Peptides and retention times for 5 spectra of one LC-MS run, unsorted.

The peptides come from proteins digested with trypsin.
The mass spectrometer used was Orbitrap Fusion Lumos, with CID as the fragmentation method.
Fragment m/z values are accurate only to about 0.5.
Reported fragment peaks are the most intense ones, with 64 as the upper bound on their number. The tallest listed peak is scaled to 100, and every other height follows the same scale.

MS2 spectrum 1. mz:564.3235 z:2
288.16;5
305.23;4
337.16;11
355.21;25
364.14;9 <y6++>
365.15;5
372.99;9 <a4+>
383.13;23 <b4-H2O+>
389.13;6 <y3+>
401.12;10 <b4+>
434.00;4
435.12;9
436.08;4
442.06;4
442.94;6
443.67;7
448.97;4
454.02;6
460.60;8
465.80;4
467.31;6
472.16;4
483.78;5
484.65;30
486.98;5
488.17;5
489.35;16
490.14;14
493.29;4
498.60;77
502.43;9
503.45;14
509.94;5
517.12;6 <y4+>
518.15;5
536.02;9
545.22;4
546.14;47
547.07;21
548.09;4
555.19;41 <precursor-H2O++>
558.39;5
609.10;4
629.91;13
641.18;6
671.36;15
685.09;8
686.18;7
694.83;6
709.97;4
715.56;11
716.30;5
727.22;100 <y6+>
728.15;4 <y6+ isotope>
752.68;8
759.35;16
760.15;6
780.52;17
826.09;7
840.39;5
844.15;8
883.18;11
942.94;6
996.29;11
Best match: EGTIPLQTLR
Match confidence: 95%
Also possible: -
Recorded at 45.7 min

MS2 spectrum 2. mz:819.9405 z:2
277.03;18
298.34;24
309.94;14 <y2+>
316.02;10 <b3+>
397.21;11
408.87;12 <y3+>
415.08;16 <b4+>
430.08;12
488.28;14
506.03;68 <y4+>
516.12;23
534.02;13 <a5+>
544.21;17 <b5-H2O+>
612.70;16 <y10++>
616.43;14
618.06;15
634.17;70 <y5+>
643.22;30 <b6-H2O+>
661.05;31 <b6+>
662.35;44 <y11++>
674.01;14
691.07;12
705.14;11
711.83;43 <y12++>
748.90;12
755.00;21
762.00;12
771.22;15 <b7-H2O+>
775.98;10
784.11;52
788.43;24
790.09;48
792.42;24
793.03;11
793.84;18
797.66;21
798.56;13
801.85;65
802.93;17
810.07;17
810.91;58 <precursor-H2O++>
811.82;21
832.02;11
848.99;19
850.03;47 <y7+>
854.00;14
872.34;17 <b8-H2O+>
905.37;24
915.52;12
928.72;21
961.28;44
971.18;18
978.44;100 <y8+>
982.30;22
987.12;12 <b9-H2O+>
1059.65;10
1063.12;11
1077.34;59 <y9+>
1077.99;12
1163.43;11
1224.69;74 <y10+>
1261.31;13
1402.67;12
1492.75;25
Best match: ESVVFVQTDKPVYK
Match confidence: 99%
Also possible: -
Recorded at 40.1 min

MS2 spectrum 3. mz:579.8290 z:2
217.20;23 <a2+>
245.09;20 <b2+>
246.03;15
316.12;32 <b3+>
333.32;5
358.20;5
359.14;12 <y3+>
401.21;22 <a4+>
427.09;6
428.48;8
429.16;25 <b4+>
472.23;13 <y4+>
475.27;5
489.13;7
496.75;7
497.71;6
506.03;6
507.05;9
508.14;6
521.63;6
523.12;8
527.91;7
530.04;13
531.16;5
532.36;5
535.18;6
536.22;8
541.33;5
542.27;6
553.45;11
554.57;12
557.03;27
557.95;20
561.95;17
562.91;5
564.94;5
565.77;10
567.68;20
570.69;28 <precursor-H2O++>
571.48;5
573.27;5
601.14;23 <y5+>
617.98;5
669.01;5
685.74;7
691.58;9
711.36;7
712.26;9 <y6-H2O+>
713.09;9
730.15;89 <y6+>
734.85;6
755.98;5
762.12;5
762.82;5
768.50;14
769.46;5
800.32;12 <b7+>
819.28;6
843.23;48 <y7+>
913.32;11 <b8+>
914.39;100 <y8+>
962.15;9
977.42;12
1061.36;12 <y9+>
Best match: PFAIEELLAR
Match confidence: 99%
Also possible: -
Recorded at 97.7 min

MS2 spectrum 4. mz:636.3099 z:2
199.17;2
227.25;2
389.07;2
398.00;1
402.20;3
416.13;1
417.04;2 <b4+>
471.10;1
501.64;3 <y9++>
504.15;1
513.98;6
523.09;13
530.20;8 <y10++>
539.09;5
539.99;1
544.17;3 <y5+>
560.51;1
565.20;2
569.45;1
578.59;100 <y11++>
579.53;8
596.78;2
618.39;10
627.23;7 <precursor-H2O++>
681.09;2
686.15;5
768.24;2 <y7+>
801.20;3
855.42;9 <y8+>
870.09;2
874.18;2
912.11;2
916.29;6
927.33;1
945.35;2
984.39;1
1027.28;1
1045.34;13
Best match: DPGFSSHQAVAR
Match confidence: 99%
Also possible: -
Recorded at 36.3 min

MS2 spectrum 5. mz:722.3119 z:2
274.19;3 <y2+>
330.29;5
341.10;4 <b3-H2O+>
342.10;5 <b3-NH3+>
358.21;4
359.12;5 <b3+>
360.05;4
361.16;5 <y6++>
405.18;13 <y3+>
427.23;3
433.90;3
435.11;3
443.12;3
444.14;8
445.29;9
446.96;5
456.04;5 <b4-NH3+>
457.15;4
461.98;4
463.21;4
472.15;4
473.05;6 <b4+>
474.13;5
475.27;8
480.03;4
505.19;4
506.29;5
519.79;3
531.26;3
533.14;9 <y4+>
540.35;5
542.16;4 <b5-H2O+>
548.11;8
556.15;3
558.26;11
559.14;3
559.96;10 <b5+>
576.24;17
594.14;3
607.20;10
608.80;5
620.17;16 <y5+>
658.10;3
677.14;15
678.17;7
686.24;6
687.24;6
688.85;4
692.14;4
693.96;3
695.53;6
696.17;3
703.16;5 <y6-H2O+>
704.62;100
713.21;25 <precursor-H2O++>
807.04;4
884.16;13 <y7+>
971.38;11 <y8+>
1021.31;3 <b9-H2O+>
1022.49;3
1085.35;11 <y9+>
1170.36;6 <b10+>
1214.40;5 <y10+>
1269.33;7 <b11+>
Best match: DNENSYTSQMVR
Match confidence: 99%
Also possible: -
Recorded at 20.2 min